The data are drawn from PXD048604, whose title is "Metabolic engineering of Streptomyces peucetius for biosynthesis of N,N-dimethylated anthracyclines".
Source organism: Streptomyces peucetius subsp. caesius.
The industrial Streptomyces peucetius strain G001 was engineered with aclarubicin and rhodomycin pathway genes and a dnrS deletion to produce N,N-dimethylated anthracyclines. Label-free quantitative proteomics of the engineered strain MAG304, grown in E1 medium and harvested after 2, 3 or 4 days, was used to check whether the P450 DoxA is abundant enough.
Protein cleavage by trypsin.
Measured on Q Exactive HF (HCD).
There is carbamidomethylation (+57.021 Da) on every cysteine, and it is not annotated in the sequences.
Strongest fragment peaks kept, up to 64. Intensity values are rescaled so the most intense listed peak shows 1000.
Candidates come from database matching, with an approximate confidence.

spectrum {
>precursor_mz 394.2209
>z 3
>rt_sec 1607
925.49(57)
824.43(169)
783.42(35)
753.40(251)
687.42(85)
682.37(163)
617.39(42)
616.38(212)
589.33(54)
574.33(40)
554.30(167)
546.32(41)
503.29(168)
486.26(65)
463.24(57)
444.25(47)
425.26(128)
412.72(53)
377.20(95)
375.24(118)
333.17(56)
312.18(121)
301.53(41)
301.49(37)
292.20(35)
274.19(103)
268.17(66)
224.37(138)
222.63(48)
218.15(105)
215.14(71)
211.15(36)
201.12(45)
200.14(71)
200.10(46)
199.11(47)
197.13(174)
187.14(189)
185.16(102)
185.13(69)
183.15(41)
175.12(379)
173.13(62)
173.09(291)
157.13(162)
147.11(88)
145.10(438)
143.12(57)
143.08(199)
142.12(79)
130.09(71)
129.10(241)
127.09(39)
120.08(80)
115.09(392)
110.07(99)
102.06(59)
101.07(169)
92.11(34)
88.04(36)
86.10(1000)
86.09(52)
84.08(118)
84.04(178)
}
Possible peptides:
- AALTAAQELHR - 99%
Modified residues: none
Elemental formula: C50H85N17O16
Monoisotopic mass: 1179.6360 Da
Intensity explained: 65%
Backbone bonds with an ion: 9 of 10
Measured neutral mass: 1179.641 Da
Assigned peaks: 84.04 -> imm(E-18) | 86.10 -> imm(L/I) | 101.07 -> imm(Q) | 102.06 -> imm(E) | 110.07 -> imm(H) | 115.09 -> a2 | 143.08 -> b2 | 145.10 -> int(TA-28) | 157.13 -> int(AL-28) | 173.09 -> int(TA) | 175.12 -> y1 | 185.13 -> int(AL) | 187.14 -> int(LT-28) | 197.13 -> int(LT-18) | 200.10 -> int(AQ) | 215.14 -> int(LT) | 312.18 -> y2 | 333.17 -> y5-17^2+ | 377.20 -> y6^2+ | 412.72 -> y7^2+ | 425.26 -> y3 | 463.24 -> y8^2+ | 554.30 -> y4 | 682.37 -> y5 | 753.40 -> y6 | 824.43 -> y7 | 925.49 -> y8